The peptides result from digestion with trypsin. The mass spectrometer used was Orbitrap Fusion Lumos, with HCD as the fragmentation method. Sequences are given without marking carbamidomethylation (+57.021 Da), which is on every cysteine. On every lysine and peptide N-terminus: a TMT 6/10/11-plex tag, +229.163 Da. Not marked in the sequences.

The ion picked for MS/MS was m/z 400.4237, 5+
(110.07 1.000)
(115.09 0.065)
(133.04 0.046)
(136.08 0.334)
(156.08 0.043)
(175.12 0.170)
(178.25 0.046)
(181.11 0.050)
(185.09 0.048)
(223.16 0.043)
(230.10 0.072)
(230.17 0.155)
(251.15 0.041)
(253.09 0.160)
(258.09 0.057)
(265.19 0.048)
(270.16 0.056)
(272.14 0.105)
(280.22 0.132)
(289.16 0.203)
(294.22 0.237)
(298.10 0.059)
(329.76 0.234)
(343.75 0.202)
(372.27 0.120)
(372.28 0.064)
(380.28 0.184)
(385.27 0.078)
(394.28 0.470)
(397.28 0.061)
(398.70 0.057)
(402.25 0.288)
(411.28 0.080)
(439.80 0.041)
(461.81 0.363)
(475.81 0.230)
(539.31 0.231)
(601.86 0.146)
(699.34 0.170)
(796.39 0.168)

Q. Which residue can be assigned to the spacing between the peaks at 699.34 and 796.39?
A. The gap comes to 97.05. The residue that fits is proline (P), residue mass 97.05.

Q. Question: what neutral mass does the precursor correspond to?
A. Subtract 1.00728 from the m/z and multiply the result by 5: 1997.082 Da.

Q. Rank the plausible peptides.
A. KVTYHDPCHLNR, 99%

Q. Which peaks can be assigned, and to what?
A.
- 110.07: imm. H
- 133.04: imm. C(cam)
- 136.08: imm. Y
- 175.12: y1
- 223.16: internal HL-CO
- 230.10: internal PC-CO
- 230.17: whole tag
- 251.15: internal HL
- 253.09: internal HD
- 258.09: internal PC
- 270.16: y4^2
- 272.14: y2-NH3
- 289.16: y2
- 294.22: b1^2
- 298.10: internal CH
- 343.75: b2^2
- 385.27: b3-H2O^2
- 394.28: b3^2
- 398.70: y6^2
- 402.25: y3
- 475.81: b4^2
- 539.31: y4
- 601.86: b6^2
- 699.34: y5
- 796.39: y6

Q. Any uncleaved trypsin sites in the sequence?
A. Number missed: 1, directly after K1.

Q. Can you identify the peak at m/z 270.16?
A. m/z 270.16, ion y4^2, the last 4 residues (HLNR), charge 2+.

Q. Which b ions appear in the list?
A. b1, b2, b3, b4 and b6.

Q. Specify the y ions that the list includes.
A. y1, y2, y3, y4, y5 and y6.